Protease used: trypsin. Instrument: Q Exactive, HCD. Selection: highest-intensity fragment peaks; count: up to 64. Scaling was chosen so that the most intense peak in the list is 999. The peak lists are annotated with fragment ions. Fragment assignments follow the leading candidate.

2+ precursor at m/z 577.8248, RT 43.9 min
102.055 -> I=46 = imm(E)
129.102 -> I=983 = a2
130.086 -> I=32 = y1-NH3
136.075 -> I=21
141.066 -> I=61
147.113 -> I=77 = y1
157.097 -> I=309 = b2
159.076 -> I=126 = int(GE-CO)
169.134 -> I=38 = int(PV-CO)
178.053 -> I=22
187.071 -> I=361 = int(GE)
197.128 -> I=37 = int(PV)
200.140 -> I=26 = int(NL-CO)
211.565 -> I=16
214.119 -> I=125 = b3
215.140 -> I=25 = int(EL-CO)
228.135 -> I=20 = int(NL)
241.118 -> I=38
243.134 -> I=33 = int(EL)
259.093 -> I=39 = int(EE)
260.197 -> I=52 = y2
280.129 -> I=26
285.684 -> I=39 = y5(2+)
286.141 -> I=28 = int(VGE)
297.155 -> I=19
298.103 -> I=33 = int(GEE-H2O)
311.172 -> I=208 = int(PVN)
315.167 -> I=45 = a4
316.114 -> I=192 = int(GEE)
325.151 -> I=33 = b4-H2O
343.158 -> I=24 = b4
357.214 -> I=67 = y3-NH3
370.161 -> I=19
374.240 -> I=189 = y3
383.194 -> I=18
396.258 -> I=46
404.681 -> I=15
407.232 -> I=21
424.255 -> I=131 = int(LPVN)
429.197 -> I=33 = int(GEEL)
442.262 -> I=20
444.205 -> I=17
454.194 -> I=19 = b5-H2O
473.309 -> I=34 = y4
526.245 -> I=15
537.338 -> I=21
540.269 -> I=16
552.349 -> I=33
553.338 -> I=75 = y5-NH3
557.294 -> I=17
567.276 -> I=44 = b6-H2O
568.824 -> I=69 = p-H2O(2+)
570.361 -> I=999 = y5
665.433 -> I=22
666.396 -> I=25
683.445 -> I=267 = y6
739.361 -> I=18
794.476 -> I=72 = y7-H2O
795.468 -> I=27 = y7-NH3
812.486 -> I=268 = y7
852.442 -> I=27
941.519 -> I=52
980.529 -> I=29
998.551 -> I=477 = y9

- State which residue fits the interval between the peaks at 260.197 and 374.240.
  The gap comes to 114.043. The residue that fits is asparagine (N), residue mass 114.043.

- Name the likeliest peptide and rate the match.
  GVGEELPVNLK
How sure: confident, 99%

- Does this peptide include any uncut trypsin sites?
  None.